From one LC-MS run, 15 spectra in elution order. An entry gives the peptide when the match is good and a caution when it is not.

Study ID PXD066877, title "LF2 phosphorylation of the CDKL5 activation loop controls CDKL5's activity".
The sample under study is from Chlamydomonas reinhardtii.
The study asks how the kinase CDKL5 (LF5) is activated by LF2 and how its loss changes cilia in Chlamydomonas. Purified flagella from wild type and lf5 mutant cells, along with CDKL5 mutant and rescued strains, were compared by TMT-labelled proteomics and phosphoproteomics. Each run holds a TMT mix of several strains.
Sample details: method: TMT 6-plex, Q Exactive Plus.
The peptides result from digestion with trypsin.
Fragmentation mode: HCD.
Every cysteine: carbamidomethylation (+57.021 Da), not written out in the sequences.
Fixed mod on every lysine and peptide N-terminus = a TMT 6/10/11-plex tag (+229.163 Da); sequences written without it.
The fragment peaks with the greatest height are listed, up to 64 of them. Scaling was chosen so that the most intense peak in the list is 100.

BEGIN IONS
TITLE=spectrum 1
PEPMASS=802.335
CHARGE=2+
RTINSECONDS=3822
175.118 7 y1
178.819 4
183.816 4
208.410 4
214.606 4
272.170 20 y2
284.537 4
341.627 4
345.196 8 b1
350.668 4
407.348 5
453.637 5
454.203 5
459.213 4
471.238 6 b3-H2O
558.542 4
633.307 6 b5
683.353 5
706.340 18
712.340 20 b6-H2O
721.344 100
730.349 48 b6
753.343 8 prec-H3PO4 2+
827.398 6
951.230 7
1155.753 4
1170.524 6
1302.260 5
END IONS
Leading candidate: DGSGSPSGGM[Oxidation]SS[Phospho]PR
Assignment confidence: low, 50%
Lower-ranked matches: DGS[Phospho]GSPSGGM[Oxidation]SSPR, very low, 15%; DGSGSPSGGM[Oxidation]S[Phospho]SPR, very low, 10%; DGSGSPS[Phospho]GGM[Oxidation]SSPR, very low, 10%

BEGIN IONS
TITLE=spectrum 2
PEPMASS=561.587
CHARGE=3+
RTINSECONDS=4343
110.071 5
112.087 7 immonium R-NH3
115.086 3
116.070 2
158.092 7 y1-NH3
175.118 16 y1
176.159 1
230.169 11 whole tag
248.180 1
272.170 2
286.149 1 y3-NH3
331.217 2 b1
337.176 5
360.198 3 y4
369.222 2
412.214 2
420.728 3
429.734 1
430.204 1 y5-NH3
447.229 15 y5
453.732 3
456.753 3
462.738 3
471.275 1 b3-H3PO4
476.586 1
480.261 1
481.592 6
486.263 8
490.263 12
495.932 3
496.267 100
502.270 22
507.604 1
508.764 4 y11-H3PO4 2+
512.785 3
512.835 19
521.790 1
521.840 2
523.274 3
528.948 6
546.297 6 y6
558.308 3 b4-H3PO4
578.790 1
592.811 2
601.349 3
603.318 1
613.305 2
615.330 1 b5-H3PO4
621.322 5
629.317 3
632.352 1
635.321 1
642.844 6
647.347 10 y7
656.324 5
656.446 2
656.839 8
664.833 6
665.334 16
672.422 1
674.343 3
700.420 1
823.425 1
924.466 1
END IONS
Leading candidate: TAS[Phospho]SGS[Phospho]RTVSGGAR
Assignment confidence: medium, 80%
Lower-ranked matches: TAS[Phospho]SGSRT[Phospho]VSGGAR, very low, 10%; T[Phospho]ASSGS[Phospho]RTVSGGAR, very low, 5%
Species: Chlamydomonas reinhardtii

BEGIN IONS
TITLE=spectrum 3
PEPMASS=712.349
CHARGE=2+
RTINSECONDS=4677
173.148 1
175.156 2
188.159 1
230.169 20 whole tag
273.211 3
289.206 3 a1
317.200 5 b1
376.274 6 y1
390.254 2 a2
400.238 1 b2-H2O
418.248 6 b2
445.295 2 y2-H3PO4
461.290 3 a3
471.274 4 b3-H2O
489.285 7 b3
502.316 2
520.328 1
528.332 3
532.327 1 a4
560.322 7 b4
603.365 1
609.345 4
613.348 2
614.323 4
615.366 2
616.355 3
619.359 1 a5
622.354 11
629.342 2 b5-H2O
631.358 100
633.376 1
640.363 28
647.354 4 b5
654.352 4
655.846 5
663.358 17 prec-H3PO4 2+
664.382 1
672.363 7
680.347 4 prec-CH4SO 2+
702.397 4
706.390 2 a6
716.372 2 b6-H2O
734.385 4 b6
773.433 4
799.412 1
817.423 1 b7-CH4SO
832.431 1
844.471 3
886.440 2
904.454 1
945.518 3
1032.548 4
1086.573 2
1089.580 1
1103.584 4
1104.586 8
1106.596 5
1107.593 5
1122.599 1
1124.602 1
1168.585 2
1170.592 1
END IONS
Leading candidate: STAASSM[Oxidation]S[Phospho]K
Assignment confidence: fairly high, 95%
Lower-ranked matches: none
PTMs: oxidation on M7 and phosphorylation on S8
Chemical formula: C49[13C]8H101N12[15N]2O23PS
Calculated monoisotopic mass: 1422.6831 Da
Bond coverage: 7 of 8
Species: Chlamydomonas reinhardtii
Order not fixed by the main ion series: M7-S8

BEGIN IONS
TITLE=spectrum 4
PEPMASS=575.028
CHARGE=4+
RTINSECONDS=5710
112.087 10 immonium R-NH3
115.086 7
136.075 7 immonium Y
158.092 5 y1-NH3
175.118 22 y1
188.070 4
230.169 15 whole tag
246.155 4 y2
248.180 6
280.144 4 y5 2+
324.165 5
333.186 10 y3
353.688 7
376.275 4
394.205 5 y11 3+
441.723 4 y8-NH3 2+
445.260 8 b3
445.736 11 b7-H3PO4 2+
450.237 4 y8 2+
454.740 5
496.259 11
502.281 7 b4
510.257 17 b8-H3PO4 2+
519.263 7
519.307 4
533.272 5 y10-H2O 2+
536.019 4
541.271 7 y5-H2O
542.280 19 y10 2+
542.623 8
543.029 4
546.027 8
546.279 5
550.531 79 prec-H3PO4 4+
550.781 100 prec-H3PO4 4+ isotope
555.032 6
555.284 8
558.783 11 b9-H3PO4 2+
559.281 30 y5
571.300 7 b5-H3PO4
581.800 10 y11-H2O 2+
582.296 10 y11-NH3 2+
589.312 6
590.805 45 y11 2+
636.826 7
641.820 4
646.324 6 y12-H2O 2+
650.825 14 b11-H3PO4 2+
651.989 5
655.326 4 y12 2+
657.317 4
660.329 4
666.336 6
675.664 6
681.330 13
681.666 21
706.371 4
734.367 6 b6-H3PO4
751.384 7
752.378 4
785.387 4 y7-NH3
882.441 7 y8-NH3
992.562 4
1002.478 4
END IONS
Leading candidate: SGAGS[Phospho]YREPPSPSRPESAR
Assignment confidence: low, 50%
Lower-ranked matches: SGAGSYREPPS[Phospho]PSRPESAR, low, 45%
Species: Chlamydomonas reinhardtii

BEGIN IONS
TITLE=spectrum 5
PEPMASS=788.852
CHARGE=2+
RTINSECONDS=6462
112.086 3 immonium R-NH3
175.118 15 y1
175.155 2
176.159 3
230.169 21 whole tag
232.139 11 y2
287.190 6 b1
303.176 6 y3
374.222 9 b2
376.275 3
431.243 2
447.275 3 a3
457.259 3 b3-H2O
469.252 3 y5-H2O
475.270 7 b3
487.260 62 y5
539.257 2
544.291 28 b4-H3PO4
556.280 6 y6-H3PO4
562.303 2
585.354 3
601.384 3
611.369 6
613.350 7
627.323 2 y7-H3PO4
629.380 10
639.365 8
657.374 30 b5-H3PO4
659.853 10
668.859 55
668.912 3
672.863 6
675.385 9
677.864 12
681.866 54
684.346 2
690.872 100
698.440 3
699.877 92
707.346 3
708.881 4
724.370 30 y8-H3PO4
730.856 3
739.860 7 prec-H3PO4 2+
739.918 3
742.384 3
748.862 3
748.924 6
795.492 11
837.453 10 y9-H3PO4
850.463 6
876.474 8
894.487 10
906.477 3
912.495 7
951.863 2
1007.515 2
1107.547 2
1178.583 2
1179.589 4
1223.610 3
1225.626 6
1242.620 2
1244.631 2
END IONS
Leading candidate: GSTS[Phospho]LPAS[Phospho]PSAGR
Assignment confidence: fairly high, 85%
Lower-ranked matches: GSTS[Phospho]LPASPS[Phospho]AGR, very low, 10%
PTMs: phosphorylation on S4 and phosphorylation on S8
Chemical formula: C56[13C]4H104N17[15N]O27P2
Calculated monoisotopic mass: 1575.6898 Da
Bond coverage: 7 of 12
Species: Chlamydomonas reinhardtii
Order not fixed by the main ion series: S4-S8, P9-S10

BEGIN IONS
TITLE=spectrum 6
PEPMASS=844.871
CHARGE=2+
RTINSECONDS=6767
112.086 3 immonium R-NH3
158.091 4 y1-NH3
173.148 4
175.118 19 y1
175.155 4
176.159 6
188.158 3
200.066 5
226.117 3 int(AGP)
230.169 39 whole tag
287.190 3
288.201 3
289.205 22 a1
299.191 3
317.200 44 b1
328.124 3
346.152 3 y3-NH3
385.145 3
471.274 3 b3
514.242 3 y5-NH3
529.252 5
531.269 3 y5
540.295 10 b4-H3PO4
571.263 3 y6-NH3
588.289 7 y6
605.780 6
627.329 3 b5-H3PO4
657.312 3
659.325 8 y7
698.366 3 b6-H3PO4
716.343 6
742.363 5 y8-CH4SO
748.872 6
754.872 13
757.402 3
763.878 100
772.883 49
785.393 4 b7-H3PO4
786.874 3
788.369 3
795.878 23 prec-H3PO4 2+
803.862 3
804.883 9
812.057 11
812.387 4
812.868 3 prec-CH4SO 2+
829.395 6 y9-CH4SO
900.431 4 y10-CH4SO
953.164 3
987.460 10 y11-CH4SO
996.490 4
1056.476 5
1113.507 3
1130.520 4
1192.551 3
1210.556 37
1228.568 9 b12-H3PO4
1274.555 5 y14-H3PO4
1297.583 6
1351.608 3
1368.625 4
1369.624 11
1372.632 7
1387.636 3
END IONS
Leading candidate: SPGS[Phospho]SASM[Oxidation]AGPAGMR
Assignment confidence: low, 60%
Lower-ranked matches: SPGSS[Phospho]ASM[Oxidation]AGPAGMR, very low, 30%; SPGSSAS[Phospho]M[Oxidation]AGPAGMR, very low, 10%
Species: Chlamydomonas reinhardtii

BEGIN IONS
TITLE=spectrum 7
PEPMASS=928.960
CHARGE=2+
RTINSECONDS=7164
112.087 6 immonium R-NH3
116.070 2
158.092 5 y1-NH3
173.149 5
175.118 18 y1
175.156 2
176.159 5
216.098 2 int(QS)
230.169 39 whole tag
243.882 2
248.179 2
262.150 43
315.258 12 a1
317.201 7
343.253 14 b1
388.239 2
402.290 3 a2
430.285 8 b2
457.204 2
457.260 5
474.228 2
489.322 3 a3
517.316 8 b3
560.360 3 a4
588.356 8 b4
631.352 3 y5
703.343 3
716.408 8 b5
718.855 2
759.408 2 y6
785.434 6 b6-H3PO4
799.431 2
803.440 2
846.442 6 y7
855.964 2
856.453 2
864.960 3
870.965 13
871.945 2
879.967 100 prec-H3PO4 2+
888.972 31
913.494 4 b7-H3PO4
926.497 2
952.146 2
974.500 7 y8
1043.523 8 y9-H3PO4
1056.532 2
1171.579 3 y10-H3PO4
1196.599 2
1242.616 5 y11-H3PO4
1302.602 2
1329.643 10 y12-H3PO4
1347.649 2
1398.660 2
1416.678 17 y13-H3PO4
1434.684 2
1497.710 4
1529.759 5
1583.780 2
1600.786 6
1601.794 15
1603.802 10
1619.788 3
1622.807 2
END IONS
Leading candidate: LSSAQS[Phospho]QSQSQQLR
Assignment confidence: high, 98%
Lower-ranked matches: none
PTMs: phosphorylation on S6
Chemical formula: C69[13C]4H127N23[15N]O30P
Calculated monoisotopic mass: 1855.8992 Da
Bond coverage: 10 of 13
Species: Chlamydomonas reinhardtii
Order not fixed by the main ion series: S10-L13

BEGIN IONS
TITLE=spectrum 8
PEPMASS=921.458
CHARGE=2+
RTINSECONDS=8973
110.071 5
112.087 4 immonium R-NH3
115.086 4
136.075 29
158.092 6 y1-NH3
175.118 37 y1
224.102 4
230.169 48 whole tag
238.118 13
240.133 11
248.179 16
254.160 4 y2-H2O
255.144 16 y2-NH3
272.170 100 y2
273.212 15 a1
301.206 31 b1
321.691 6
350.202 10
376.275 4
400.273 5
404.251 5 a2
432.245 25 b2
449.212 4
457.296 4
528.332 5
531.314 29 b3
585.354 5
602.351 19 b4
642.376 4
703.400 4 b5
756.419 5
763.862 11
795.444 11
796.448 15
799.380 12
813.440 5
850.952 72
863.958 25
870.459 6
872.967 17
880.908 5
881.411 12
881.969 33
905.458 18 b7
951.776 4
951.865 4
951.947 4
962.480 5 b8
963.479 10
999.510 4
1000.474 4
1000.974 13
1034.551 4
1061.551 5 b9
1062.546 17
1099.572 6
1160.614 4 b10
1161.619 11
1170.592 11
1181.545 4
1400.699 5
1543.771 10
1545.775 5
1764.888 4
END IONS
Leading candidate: AMVATSDGVVQTT[Phospho]PR
Assignment confidence: fairly high, 90%
Lower-ranked matches: AMVATSDGVVQT[Phospho]TPR, very low, 10%
PTMs: phosphorylation on T13
Chemical formula: C71[13C]4H130N20[15N]O28PS
Calculated monoisotopic mass: 1840.8957 Da
Bond coverage: 11 of 14
Species: Chlamydomonas reinhardtii
Order not fixed by the main ion series: S6-D7, Q11-T13

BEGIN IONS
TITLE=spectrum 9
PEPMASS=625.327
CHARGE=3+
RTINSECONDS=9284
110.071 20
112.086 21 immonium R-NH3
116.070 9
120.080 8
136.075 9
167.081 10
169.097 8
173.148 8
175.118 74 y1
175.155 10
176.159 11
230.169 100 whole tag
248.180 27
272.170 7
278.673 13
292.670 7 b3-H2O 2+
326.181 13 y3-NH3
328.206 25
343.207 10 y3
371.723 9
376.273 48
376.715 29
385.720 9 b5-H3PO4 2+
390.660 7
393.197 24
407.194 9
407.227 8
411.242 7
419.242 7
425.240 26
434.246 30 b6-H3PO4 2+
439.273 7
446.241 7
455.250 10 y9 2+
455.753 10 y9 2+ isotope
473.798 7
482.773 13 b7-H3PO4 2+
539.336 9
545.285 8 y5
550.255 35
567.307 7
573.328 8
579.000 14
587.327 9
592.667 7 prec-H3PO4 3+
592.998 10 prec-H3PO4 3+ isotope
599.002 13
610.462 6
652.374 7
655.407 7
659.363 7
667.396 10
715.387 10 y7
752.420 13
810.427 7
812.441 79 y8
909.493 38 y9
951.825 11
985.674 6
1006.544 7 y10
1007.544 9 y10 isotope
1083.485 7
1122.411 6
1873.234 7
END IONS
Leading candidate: SREVS[Phospho]PPPGLAMPAR
Assignment confidence: low, 55%
Lower-ranked matches: S[Phospho]REVSPPPGLAMPAR, low, 40%
Species: Chlamydomonas reinhardtii

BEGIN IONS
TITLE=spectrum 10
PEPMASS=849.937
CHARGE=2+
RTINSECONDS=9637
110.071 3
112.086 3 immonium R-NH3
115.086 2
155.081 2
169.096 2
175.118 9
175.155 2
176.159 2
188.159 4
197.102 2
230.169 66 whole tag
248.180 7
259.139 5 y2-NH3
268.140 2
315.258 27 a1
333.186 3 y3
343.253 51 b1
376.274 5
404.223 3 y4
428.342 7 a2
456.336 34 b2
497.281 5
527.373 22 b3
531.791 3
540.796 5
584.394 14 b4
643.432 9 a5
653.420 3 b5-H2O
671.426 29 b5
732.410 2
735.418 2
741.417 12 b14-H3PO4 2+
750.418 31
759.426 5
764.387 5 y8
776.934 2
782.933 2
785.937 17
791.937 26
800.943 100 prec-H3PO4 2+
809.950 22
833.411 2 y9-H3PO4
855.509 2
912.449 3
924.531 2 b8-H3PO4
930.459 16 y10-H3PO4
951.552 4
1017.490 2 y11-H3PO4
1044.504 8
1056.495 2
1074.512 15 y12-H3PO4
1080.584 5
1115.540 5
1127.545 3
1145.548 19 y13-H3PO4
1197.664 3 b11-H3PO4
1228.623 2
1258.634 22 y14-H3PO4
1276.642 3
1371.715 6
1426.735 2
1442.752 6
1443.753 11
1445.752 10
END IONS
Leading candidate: LLAGSPS[Phospho]SSSVAGRT
Assignment confidence: low, 45%
Lower-ranked matches: LLAGSPSS[Phospho]SSVAGRT, very low, 20%; LLAGSPSSSS[Phospho]VAGRT, very low, 20%; LLAGSPSSS[Phospho]SVAGRT, very low, 15%

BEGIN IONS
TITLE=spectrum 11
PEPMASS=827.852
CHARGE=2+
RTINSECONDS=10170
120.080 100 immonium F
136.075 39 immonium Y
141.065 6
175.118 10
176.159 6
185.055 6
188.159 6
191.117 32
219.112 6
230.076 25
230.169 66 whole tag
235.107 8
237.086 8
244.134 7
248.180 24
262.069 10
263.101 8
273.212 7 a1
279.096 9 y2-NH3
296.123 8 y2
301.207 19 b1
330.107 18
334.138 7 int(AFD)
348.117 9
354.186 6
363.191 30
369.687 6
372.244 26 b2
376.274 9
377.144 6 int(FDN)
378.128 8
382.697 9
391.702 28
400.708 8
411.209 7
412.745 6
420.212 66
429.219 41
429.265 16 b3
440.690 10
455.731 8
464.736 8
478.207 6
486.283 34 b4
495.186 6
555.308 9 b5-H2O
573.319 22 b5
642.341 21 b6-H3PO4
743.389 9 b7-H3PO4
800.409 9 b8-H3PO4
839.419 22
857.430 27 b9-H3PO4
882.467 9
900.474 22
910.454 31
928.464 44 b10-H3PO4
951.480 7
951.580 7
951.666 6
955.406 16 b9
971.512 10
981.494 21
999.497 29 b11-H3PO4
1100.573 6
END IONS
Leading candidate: AAGGSS[Phospho]TGGAAFDNY
Assignment confidence: medium, 75%
Lower-ranked matches: AAGGSST[Phospho]GGAAFDNY, very low, 20%
Species: Chlamydomonas reinhardtii

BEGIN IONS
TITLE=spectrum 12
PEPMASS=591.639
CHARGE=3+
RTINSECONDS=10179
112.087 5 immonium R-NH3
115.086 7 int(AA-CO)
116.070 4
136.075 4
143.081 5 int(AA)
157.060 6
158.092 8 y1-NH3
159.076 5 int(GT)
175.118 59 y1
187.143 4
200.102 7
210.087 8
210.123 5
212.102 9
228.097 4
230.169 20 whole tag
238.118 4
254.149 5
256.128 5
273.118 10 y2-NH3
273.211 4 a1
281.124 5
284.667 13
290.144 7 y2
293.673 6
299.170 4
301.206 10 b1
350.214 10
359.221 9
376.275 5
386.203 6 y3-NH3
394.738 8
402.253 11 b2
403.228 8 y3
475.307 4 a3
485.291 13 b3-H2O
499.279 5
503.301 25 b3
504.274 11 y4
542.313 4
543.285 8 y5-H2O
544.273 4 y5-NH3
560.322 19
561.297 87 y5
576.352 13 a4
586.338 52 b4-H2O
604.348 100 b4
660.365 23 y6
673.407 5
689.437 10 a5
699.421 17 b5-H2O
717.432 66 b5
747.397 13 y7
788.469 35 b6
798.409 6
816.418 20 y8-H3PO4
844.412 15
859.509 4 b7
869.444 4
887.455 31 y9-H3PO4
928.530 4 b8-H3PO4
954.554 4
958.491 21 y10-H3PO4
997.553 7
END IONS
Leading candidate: ATTTLAAS[Phospho]SVGTLDR
Assignment confidence: high, 98%
Lower-ranked matches: none
PTMs: phosphorylation on S8
Chemical formula: C68[13C]4H127N19[15N]O29P
Calculated monoisotopic mass: 1771.8920 Da
Bond coverage: 14 of 14
Species: Chlamydomonas reinhardtii
Order not fixed by the main ion series: none

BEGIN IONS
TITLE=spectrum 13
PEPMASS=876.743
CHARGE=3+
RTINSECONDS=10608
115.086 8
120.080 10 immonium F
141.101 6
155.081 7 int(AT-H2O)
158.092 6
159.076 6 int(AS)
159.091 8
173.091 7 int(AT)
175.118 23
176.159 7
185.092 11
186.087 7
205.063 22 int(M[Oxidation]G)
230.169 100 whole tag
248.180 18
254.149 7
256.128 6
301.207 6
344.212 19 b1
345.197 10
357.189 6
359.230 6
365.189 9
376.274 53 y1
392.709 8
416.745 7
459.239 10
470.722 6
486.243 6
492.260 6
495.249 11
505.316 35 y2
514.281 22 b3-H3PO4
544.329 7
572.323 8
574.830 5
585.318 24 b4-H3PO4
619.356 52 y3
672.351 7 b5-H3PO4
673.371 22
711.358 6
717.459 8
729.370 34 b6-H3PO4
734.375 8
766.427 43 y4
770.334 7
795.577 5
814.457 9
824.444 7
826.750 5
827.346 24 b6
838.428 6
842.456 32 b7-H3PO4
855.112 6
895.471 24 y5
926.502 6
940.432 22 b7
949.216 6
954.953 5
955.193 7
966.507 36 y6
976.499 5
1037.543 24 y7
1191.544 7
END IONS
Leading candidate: NTS[Phospho]ASGLM[Oxidation]GSSATTAAEFNEK
Assignment confidence: low, 60%
Lower-ranked matches: NT[Phospho]SASGLM[Oxidation]GSSATTAAEFNEK, very low, 25%; NTSAS[Phospho]GLM[Oxidation]GSSATTAAEFNEK, very low, 10%
Species: Chlamydomonas reinhardtii

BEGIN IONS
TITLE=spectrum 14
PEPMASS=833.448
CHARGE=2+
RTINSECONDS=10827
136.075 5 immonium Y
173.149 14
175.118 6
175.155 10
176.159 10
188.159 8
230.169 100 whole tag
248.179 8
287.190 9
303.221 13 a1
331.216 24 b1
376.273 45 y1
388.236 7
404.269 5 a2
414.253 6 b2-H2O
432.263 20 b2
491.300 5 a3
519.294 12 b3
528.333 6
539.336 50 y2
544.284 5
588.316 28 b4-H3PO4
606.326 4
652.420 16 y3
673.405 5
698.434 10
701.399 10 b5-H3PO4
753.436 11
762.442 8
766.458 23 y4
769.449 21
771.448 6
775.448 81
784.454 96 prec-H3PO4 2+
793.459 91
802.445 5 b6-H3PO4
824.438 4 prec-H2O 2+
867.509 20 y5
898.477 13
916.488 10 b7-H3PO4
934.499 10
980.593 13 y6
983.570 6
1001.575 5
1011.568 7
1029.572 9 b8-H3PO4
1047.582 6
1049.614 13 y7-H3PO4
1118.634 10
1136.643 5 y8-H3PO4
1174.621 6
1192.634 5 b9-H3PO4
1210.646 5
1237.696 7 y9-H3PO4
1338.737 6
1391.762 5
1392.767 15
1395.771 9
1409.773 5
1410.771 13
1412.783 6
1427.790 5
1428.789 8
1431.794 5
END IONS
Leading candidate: TTSS[Phospho]LTNIYK
Assignment confidence: high, 98%
Lower-ranked matches: none
PTMs: phosphorylation on S4
Chemical formula: C65[13C]8H123N14[15N]2O25P
Calculated monoisotopic mass: 1664.8792 Da
Bond coverage: 9 of 9
Species: Chlamydomonas reinhardtii
Order not fixed by the main ion series: none

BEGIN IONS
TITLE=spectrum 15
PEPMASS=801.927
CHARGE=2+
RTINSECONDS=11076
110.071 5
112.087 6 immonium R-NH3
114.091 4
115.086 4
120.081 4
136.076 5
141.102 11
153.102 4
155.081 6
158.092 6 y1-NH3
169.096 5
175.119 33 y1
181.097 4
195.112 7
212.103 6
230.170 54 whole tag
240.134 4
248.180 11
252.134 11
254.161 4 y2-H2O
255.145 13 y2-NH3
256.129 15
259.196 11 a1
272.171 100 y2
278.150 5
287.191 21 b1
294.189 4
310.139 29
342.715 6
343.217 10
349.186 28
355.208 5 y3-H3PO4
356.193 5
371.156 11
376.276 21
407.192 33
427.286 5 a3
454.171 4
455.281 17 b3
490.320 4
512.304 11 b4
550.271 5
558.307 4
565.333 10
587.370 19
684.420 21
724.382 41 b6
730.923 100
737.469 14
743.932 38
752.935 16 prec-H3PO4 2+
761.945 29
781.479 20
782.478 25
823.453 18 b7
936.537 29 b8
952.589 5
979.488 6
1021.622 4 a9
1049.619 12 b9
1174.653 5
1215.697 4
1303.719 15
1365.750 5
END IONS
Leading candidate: GPAGPDVLLTT[Phospho]PR
Assignment confidence: fairly high, 95%
Lower-ranked matches: none
PTMs: phosphorylation on T11
Chemical formula: C65[13C]4H117N17[15N]O23P
Calculated monoisotopic mass: 1601.8381 Da
Bond coverage: 9 of 12
Species: Chlamydomonas reinhardtii
Order not fixed by the main ion series: P2-A3, P5-D6, T10-T11